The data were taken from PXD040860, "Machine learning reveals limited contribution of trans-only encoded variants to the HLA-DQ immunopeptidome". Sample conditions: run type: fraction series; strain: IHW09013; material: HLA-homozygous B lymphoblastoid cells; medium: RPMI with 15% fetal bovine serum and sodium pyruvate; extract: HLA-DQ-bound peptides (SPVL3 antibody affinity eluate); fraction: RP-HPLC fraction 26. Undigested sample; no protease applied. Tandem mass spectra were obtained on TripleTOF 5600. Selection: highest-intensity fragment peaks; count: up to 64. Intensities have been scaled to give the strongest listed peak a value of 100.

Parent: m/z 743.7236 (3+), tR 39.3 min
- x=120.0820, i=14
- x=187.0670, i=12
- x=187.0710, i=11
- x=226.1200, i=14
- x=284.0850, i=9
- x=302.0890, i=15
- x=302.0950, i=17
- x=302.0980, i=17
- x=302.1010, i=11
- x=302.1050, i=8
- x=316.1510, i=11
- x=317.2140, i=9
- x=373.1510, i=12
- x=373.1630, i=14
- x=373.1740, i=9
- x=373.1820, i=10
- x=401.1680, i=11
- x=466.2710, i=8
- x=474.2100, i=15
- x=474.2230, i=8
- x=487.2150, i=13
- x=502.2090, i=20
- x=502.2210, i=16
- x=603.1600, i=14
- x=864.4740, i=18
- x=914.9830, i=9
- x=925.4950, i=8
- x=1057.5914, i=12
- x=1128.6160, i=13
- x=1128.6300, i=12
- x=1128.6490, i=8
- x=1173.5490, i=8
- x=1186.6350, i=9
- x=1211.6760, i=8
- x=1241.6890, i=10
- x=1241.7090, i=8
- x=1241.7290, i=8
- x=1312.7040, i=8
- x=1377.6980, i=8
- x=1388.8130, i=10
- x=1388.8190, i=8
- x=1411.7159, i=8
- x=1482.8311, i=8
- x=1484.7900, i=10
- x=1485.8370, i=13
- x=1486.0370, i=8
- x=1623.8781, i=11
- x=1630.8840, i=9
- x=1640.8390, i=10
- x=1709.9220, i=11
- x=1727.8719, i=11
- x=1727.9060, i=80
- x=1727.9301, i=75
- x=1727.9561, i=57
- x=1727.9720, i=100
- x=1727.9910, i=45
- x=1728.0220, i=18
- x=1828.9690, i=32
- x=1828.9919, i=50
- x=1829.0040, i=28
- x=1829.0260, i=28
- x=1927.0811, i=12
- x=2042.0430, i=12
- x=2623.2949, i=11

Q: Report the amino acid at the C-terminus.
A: K, that is, lysine.

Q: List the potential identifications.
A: GEDVTPQNFLAVLRGDAEAVK
Match confidence: 99%
Other candidates: -

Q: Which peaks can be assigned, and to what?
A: 120.0820 immonium F, 187.0710 b2, 284.0850 b3-18, 302.0980 b3, 316.1510 int. DVT, 317.2140 y3, 373.1740 a4, 401.1680 b4, 474.2230 a5, 502.2090 b5, 864.4740 y16(2+), 914.9830 y17(2+), 1057.5914 y10, 1128.6300 y11, 1241.7290 y12, 1388.8130 y13, 1484.7900 y14-18, 1485.8370 y14-17, 1630.8840 y15, 1709.9220 y16-18, 1727.9561 y16, 1828.9919 y17

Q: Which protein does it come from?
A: Legumain (LGMN, Q99538), residues 105 to 125.

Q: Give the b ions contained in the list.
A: b2, b3, b4 and b5.

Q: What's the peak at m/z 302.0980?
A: Ion: b3. m/z: 302.0980. Corresponds to the first 3 residues (GED), charge 1+.